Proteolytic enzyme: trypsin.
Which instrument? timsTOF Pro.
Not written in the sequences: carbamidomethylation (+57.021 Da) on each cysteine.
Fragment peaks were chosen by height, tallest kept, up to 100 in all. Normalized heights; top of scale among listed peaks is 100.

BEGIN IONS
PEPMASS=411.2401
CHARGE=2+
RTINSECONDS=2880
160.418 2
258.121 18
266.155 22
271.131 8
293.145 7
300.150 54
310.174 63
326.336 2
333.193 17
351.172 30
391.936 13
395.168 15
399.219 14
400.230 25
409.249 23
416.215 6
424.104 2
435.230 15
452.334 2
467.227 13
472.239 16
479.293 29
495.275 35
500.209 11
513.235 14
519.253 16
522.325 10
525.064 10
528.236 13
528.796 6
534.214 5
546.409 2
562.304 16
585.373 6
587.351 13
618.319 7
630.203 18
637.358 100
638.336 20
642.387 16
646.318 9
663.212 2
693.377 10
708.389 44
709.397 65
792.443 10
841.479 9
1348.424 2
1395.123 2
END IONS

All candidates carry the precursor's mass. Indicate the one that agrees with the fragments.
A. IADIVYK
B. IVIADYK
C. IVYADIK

A
Matching b and y ions: 6 for A, 2 for B and 1 for C.

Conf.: firm
Peaks accounted for: y2-NH3 (293.145) | b3 (300.150) | y2 (310.174) | int(ADIV) (399.219) | y3 (409.249) | y4 (522.325) | y5 (637.358) | y6 (708.389)